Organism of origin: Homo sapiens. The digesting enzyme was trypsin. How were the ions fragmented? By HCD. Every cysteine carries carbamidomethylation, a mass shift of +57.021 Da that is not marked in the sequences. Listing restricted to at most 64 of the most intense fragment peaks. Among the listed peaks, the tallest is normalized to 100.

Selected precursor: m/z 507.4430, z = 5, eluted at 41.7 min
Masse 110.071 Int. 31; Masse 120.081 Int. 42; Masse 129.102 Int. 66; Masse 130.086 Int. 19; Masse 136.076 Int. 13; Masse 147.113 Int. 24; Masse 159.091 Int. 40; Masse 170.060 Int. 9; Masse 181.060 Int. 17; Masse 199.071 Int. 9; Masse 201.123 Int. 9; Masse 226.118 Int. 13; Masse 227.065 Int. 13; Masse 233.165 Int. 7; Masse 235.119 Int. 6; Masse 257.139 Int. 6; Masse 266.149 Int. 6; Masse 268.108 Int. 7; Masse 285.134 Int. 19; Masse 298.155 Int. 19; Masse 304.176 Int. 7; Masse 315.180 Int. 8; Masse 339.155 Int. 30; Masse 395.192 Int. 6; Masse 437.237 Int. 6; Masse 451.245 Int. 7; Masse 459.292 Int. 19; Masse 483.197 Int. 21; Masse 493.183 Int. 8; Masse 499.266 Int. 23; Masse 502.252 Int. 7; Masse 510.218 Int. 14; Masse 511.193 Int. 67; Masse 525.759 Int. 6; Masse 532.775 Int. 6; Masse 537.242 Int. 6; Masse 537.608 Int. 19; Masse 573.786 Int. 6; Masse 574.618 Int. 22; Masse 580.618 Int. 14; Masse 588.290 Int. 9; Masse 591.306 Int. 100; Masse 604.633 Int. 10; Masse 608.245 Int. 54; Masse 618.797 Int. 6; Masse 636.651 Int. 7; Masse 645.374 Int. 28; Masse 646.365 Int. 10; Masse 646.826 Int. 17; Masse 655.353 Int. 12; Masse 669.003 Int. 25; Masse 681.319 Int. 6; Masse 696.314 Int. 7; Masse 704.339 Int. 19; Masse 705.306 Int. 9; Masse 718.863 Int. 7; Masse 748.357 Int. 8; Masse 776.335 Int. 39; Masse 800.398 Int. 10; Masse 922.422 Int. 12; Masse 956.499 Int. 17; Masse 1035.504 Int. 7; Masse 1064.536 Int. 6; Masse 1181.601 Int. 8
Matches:
- EDFHPPAEDWKPQSSHWGAALK (very strong)
Molecular formula: C116H161N31O34
Calculated monoisotopic mass: 2532.1822 Da
Precursor mass error: -1.4 ppm
Explained intensity: 69%
Cleavages seen: 11 of 21
Protein match: 2-5A-dependent ribonuclease (RNASEL, Q05823)
Protein positions: 327-348
Precursor neutral mass: 2532.179 Da
Residues the ladder does not order: E1-H4, P6-A7, P12-Q13, S14-H16, G18-L21
Peak assignments: 110.071 [immonium H], 120.081 [immonium F], 129.102 [y(1)-18], 130.086 [y(1)-17], 147.113 [y(1)], 159.091 [immonium W], 226.118 [PQ internal], 227.065 [b(2)-18], 235.119 [HP internal], 257.139 [FH-28 internal], 266.149 [PPA internal], 285.134 [FH internal], 315.180 [WK internal], 395.192 [PPAE internal], 437.237 [y(12)^3], 459.292 [y(5)], 499.266 [y(13)^3], 510.218 [PPAED internal], 511.193 [b(4)-18], 537.242 [PQSSH internal], 537.608 [y(14)^3], 580.618 [y(15)^3], 591.306 [y(11)^2], 608.245 [b(5)-18], 636.651 [y(17)^3], 645.374 [y(6)], 655.353 [y(12)^2], 669.003 [y(18)^3], 705.306 [b(6)-18], 776.335 [b(7)-18], 956.499 [y(9)], 1181.601 [y(11)]